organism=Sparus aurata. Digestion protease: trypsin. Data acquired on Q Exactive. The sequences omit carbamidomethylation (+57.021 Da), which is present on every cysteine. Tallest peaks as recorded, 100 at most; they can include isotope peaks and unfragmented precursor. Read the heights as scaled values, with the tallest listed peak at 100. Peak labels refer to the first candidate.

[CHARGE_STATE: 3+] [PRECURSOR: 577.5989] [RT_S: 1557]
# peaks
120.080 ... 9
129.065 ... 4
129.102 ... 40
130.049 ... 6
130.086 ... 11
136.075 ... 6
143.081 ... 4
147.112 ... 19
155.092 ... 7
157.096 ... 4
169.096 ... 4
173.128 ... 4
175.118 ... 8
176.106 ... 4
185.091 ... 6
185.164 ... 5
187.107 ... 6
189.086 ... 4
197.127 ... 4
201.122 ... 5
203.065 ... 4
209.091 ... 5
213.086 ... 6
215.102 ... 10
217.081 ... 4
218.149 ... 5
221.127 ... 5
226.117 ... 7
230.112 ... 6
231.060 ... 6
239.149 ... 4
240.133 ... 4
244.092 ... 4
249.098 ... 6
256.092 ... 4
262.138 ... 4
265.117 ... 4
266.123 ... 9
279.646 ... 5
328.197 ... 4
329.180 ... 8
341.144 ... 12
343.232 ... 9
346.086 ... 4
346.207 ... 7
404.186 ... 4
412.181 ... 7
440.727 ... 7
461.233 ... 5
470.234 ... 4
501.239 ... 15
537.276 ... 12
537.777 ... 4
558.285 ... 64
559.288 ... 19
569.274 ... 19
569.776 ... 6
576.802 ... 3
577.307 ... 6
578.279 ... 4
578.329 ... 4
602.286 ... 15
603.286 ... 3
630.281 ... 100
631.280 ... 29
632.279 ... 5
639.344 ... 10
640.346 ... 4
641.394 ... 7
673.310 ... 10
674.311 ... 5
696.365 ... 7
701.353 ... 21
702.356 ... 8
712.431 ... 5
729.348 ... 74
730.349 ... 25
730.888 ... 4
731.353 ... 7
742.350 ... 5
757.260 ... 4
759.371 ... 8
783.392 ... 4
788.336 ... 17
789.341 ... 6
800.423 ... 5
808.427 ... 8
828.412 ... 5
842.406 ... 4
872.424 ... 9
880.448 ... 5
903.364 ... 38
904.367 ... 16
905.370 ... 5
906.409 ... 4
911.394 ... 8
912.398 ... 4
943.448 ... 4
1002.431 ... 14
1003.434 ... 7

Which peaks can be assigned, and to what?
GA internal at 129.065, y1-H2O at 129.102, y1-NH3 at 130.086, y1 at 147.112, DP-CO internal at 185.091, VD-CO internal at 187.107, y2-NH3 at 201.122, DD-CO internal at 203.065, DP internal at 213.086, VD internal at 215.102, y2 at 218.149, DD internal at 231.060, DQ internal at 244.092, y5++ at 279.646, y3-H2O at 328.197, y3-NH3 at 329.180, PDQ internal at 341.144, DDD internal at 346.086, y3 at 346.207, PDQA internal at 412.181, y4 at 461.233, b5 at 501.239, y5 at 558.285, y5 iso1 at 559.288, a6 at 602.286, a6 iso1 at 603.286, b6 at 630.281, b6 iso1 at 631.280, b6 iso2 at 632.279, y6 at 673.310, y6 iso1 at 674.311, a7 at 701.353, a7 iso1 at 702.356, b7 at 729.348, b7 iso1 at 730.349, b7 iso2 at 731.353, y7 at 788.336, y7 iso1 at 789.341, a8 at 800.423, b8 at 828.412, y8 at 903.364, y8 iso1 at 904.367, y8 iso2 at 905.370, b9 at 943.448, y9 at 1002.431, y9 iso1 at 1003.434

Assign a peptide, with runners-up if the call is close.
SRGAEEVVDDDPDQAK (very strong)

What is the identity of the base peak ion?
m/z: 630.281 | Ion: b6 | Description: the first 6 residues (SRGAEE), charge 1+

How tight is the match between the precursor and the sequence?
Theory gives m/z 577.5991; the error is then -0.4 ppm.